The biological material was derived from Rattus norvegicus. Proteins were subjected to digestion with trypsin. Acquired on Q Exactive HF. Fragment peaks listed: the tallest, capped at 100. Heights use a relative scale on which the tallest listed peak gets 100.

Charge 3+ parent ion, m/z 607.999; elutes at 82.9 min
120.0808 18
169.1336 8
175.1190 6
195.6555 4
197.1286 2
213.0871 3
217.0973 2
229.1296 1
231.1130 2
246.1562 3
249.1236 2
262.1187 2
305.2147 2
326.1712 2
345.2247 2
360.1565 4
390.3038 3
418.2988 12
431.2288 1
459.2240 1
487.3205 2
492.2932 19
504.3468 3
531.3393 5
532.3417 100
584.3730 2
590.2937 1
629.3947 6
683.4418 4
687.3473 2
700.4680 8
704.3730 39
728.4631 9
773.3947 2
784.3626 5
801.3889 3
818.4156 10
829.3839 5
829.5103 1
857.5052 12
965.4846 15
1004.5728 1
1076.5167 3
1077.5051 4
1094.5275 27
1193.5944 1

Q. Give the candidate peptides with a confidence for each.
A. {"[+304.2071]-INPVEFNPDFVAR": 0.99}

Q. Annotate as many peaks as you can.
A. 532.3417 -> b2 | 704.3730 -> y6 | 1094.5275 -> y9 | 492.2932 -> y4 | 120.0808 -> imm F | 965.4846 -> y8 | 857.5052 -> b5 | 418.2988 -> b1 | 818.4156 -> y7 | 728.4631 -> b4 | 700.4680 -> a4 | 169.1336 -> int(PV-CO) | 629.3947 -> b3 | 175.1190 -> y1 | 360.1565 -> int(PDF) | 1077.5051 -> y9-NH3 | 213.0871 -> int(PD) | 504.3468 -> a2 | 1076.5167 -> y9-H2O | 801.3889 -> y7-NH3 | 390.3038 -> a1 | 246.1562 -> y2 | 305.2147 -> whole tag | 687.3473 -> y6-NH3 | 326.1712 -> int(PVE) | 262.1187 -> int(FN) | 345.2247 -> y3 | 197.1286 -> int(PV) | 590.2937 -> y5-NH3 | 229.1296 -> y2-NH3 | 459.2240 -> int(PDFV) | 829.5103 -> a5 | 1004.5728 -> b6 | 1193.5944 -> y10

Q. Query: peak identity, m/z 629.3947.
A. m/z 629.3947 is due to b3, that is, the first 3 residues (INP), charge 1+.

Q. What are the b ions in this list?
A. b1, b2, b3, b4, b5 and b6.

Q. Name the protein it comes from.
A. Multifunctional methyltransferase subunit TRM112-like protein (Trmt112, B2RYS9), residues 32 to 44 (not unique: other genes encoding it, 1).